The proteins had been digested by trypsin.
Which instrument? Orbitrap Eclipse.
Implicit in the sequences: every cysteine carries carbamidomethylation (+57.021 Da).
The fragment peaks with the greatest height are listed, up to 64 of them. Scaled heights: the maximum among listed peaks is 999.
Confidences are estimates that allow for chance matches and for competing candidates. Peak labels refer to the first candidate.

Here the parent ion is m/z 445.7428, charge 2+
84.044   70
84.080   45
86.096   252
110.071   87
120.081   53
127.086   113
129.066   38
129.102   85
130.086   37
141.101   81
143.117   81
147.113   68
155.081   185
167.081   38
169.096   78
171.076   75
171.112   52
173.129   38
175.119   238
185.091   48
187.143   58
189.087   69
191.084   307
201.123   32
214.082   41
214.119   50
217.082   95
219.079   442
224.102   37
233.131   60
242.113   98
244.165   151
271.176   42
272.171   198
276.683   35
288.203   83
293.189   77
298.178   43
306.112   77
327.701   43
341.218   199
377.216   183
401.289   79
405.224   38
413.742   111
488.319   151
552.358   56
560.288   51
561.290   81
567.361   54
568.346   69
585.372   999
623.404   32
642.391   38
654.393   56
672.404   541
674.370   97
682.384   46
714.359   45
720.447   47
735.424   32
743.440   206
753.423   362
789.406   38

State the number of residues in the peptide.
8 residues.

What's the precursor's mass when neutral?
889.471 Da, which is the difference m/z − 1.00728 multiplied by 2.

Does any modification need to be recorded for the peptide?
Reportable modification: yes; oxidation on M1.

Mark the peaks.
- 175.119: y1
- 288.203: y2
- 401.289: y3
- 488.319: y4
- 585.372: y5
- 293.189: y5 2+
- 672.404: y6
- 743.440: y7
- 219.079: b2
- 306.112: b3
- 271.176: y2-NH3
- 567.361: y5-H2O
- 568.346: y5-NH3
- 654.393: y6-H2O
- 327.701: y6-H2O 2+
- 155.081: b2-CH4SO
- 242.113: b3-CH4SO
- 191.084: a2
- 413.742: precursor-CH4SO 2+
- 167.081: internal-SP-H2O
- 173.129: internal-SI-CO
- 185.091: internal-SP
- 201.123: internal-SI
- 298.178: internal-PSI
- 86.096: imm(L/I)

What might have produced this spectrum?
M(ox)ASPSILR
Certainty: secure, 99%